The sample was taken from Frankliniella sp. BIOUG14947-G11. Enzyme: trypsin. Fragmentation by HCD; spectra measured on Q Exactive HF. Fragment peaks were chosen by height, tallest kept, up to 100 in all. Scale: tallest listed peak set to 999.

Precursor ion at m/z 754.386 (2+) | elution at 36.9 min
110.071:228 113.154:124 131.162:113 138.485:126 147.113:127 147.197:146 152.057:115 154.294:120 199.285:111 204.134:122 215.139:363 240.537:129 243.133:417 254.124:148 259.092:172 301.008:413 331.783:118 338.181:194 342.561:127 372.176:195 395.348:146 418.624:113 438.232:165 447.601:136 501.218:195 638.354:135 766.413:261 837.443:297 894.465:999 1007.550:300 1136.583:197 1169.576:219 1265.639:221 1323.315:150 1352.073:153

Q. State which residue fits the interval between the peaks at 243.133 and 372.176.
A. Difference 129.043, in line with glutamate (E) (residue mass 129.043).

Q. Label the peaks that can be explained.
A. y1 = 147.113, y2 = 204.134, y4 = 438.232, y5 = 638.354, y7 = 766.413, y8 = 837.443, y9 = 894.465, y10 = 1007.550, y11 = 1136.583, y12 = 1265.639, b2 = 243.133, b3 = 372.176, b4 = 501.218, a2 = 215.139, int. EE = 259.092

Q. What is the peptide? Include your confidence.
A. IEEELGAGAK(lac)YAGK
Est. probability: 0.90

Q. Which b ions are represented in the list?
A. b2, b3 and b4.